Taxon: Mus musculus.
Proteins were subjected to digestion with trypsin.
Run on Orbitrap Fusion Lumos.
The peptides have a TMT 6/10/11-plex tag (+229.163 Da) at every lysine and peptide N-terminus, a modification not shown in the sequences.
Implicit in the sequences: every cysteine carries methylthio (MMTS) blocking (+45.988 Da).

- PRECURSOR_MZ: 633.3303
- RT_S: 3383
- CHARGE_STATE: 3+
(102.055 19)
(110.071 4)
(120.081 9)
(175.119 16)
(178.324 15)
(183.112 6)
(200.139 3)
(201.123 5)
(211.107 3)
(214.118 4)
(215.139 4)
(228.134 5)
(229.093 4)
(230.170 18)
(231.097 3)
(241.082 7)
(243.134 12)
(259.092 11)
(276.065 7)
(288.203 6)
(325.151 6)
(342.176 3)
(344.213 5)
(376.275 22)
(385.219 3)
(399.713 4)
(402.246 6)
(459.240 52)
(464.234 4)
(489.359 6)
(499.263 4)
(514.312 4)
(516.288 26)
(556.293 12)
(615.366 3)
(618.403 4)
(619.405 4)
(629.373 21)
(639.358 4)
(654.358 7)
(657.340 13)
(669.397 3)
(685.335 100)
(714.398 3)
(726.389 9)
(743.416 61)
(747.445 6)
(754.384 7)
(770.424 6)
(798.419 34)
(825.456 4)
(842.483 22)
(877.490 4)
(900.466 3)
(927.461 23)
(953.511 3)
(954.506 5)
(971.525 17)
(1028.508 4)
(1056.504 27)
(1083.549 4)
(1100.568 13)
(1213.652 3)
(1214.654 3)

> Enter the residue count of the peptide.
Length: 14 residues.

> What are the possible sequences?
NDPELEEVNLNNIR (confidence 99%)

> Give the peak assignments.
102.055  imm E
175.119  y1
200.139  int NL-CO
214.118  int VN
215.139  int EL-CO
228.134  int NL
229.093  int NN
230.170  intact tag
231.097  int EE-CO
241.082  int EE-H2O
243.134  int EL
259.092  int EE
288.203  y2
342.176  int NLN
344.213  b1
385.219  y3-NH3
402.246  y3
459.240  b2
499.263  y4-NH3
516.288  y4
556.293  b3
629.373  y5
657.340  a4
685.335  b4
726.389  y6-NH3
743.416  y6
770.424  a5
798.419  b5
825.456  y7-NH3
842.483  y7
927.461  b6
953.511  y8-H2O
954.506  y8-NH3
971.525  y8
1028.508  a7
1056.504  b7
1083.549  y9-NH3
1100.568  y9
1213.652  y10
1214.654  y10 13C